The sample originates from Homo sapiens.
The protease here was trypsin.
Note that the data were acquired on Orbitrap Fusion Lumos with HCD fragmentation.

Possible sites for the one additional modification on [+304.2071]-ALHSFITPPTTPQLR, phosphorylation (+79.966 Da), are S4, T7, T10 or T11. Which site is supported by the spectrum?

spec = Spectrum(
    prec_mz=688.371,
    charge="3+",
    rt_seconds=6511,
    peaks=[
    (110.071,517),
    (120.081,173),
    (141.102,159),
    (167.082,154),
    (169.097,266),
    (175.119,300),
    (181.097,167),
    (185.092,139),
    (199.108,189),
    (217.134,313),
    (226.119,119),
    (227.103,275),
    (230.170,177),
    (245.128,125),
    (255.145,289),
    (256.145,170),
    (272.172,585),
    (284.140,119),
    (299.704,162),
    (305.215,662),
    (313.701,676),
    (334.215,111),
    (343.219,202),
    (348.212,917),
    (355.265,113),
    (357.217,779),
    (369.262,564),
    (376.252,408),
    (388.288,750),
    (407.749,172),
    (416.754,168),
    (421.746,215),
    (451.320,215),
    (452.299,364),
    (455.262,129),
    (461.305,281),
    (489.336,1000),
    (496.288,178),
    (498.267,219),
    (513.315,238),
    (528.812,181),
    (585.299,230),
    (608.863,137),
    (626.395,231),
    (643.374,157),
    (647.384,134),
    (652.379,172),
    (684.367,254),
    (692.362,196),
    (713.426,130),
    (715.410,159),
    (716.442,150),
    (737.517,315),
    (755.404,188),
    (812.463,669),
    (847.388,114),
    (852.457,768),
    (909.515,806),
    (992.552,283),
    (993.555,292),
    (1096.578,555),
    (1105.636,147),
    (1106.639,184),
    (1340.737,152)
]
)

Position of the modification: T7. Written out: [+304.2071]-ALHSFIT[+79.9663]PPTTPQLR. Ion(s) b4 2+ at 357.217 and b4 at 713.426: match for T7, no match for S4. For y6 at 715.410, y7 at 812.463 and y8 at 909.515, T7 gives a match and placement on T10 gives none. A modification at T7 accounts for y6 at 715.410, y7 at 812.463 and y8 at 909.515, whereas one at T11 does not.

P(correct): 98%
Ions assigned: 110.071 imm. H; 120.081 imm. F; 175.119 y1; 181.097 int. PT-H2O; 199.108 int. PT; 226.119 int. PQ; 305.215 cleaved tag; 313.701 b3 2+; 348.212 b4-H2O 2+; 357.217 b4 2+; 376.252 b1; 421.746 b5-H2O 2+; 455.262 y8 2+; 489.336 b2; 496.288 y4-NH3; 513.315 y4; 528.812 b7-H3PO4 2+; 626.395 b3; 713.426 b4; 715.410 y6; 812.463 y7; 909.515 y8; 992.552 y9-H3PO4; 993.555 y9-H3PO4 iso1; 1105.636 y10-H3PO4; 1106.639 y10-H3PO4 iso1